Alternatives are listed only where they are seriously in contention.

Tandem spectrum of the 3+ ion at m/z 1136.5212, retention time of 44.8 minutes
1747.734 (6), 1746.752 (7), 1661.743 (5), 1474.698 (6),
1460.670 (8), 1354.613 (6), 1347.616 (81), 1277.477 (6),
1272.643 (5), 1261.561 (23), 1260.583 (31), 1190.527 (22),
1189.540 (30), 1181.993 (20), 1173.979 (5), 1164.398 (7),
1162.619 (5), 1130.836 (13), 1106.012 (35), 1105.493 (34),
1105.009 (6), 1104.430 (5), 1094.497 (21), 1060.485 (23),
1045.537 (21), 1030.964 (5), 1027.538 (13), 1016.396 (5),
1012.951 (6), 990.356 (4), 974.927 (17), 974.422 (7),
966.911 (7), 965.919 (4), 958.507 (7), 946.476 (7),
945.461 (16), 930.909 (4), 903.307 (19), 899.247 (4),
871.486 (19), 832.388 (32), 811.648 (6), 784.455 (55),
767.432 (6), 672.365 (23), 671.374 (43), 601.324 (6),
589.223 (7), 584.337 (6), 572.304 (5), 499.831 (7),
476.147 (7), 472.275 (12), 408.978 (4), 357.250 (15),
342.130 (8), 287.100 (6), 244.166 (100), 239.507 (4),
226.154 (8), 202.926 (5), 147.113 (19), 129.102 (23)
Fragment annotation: [(147.113, "y1 +K"), (244.166, "y2 +P"), (357.250, "y3 +I"), (472.275, "y4 +D"), (601.324, "y5 +E"), (672.365, "y6 +A"), (832.388, "y7 +C(cam)"), (945.461, "y8 +I"), (1060.485, "y9 +D"), (1189.540, "y10 +E"), (1260.583, "y11 +A"), (1347.616, "y12 +S"), (1460.670, "y13 +I"), (1746.752, "y16 +GND"), (1181.993, "y22^2"), (572.304, "b5"), (671.374, "b6 +V"), (784.455, "b7 +I"), (871.486, "b8 +S"), (958.507, "b9 +S"), (1045.537, "b10 +S"), (1661.743, "b16"), (974.422, "b19^2 +GND"), (1030.964, "b20^2 +I"), (129.102, "y1-H2O"), (226.154, "y2-H2O"), (930.909, "y17-NH3^2"), (767.432, "b7-NH3"), (1027.538, "b10-H2O"), (965.919, "b19-NH3^2"), (1130.836, "precursor-NH3^3"), (287.100, "internal GND"), (342.130, "internal PED"), (476.147, "internal C(cam)AED")]
Hits:
- LSKENVISSSPEDSGMGNDISAEDIC(cam)AEDIPK (near certain)
Molecular formula: C139H227N37O58S2; Calculated mass: 3406.5392 Da; Mass error: +0.8 ppm; Backbone bonds with an ion: 20 of 31; Protein: Zinc finger and BTB domain-containing protein 11 (ZBTB11, O95625); Protein positions: 441-472; Observed mass: 3406.542 Da; Residues whose order the peaks leave open: L1-N5, P11-M16, G17-D19

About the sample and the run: Sample from Homo sapiens. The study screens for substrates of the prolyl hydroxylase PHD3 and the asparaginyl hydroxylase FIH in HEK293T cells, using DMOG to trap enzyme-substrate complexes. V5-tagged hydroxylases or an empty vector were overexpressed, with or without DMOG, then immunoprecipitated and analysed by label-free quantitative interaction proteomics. Sample conditions: strain: HEK293T; medium: DMEM with 10% fetal calf serum and 2 mM glutamine; method: Q Exactive, HCD, label-free. Proteins were subjected to digestion with trypsin. Fragmentation = HCD.